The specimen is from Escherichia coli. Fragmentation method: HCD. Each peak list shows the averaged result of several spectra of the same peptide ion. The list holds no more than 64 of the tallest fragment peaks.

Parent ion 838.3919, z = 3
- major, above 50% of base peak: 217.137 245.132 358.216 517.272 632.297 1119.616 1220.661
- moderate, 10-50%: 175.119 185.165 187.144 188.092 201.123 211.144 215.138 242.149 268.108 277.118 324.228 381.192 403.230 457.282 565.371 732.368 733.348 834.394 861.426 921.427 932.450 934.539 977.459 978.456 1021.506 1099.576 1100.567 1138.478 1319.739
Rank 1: IPLLQNGTFDFEC(cam)GSTTN(deam)NVER (90%) / IPLLQNGTFDFEC(cam)GSTTNN(deam)VER (10%)
Same sequence; the site is what is uncertain.
PTMs: carbamidomethylation on C13 and deamidation on N18 | Monoisotopic mass: 2512.1540 Da | Share of listed intensity explained: 41% | Bonds covered: 13 of 21 | Source protein: Glutamate/aspartate import solute-binding protein (gltI, P37902) | Organism: Escherichia coli
Explained peaks for the first candidate: 517.272 -> y4 | 632.297 -> y5 | 978.456 -> y9 | 733.348 -> y6 | 1100.567 -> b10 isotope | 1099.576 -> b10 | 175.119 -> y1 | 1138.478 -> y10 | 834.394 -> y7 | 403.230 -> y3 | 921.427 -> y8 | 324.228 -> b3 | 565.371 -> b5 | 211.144 -> b2